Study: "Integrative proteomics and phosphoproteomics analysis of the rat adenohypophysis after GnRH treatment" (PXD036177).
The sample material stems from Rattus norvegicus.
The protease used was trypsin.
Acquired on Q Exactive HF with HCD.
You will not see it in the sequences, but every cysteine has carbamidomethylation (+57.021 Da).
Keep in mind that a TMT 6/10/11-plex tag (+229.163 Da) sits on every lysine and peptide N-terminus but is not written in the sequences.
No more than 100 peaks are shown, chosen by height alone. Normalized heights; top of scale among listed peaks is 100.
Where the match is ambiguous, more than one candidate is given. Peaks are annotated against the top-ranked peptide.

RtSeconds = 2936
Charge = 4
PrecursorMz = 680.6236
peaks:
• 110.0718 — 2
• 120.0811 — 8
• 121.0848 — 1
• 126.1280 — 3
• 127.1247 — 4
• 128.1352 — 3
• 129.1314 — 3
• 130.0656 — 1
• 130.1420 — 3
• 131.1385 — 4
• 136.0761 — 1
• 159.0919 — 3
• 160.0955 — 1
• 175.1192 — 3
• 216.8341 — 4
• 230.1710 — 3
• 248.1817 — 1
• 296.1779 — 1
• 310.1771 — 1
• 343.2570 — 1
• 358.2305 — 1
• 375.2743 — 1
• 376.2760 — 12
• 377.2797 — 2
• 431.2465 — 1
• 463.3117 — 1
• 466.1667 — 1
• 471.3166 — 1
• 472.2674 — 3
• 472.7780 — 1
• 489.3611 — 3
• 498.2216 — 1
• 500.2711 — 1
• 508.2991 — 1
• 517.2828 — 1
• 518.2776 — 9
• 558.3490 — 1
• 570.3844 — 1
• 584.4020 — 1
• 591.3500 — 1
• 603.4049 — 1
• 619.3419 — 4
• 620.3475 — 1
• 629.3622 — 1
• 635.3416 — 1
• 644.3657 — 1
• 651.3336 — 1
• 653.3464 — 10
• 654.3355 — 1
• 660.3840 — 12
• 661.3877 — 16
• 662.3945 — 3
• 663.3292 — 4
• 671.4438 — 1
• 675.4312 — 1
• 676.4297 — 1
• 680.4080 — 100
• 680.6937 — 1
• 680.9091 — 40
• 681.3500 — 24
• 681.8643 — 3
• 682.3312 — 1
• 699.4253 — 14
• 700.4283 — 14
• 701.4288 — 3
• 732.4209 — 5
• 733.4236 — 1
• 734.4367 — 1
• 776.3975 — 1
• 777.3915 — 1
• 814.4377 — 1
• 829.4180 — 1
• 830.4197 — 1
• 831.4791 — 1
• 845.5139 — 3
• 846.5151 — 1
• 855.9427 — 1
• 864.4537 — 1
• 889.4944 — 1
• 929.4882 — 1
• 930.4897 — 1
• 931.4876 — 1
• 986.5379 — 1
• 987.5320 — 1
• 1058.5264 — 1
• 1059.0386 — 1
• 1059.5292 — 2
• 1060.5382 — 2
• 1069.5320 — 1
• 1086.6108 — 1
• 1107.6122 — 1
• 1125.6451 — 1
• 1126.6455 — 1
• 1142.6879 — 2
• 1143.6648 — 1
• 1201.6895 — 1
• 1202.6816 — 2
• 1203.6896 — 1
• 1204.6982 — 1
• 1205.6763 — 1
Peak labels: y1 (376.2760) | y2 (489.3611) | y3 (603.4049) | y5 (831.4791) | y8 (1142.6879) | y13++ (864.4537) | b1 (358.2305) | b2 (472.2674) | b3 (619.3419) | b4 (732.4209) | b5 (845.5139) | b7 (1107.6122) | y4-NH3 (700.4283) | y8-NH3 (1125.6451) | y13-NH3++ (855.9427) | y14-NH3++ (929.4882) | b12-NH3++ (829.4180) | a3 (591.3500) | immonium H (110.0718) | immonium F (120.0811) | cleaved tag (230.1710) | tag reporter (126.1280) | tag reporter (127.1247) | tag reporter (128.1352) | tag reporter (129.1314) | tag reporter (130.1420) | tag reporter (131.1385) | immonium F 13C (121.0848) | y1 13C (377.2797) | b3 13C (620.3475) | y4-NH3 13C (701.4288) | b4 13C (733.4236) | b5 13C (846.5151) | y8-NH3 13C (1126.6455)
Matches:
#1 QNFLLFDMTTHPLTNNNIK (99%)
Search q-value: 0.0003
From protein: Golgi phosphoprotein 3 (Golph3, Q9ERE4)
Location: 192-210
Stretches of unproven order: M8-H11, P12-T14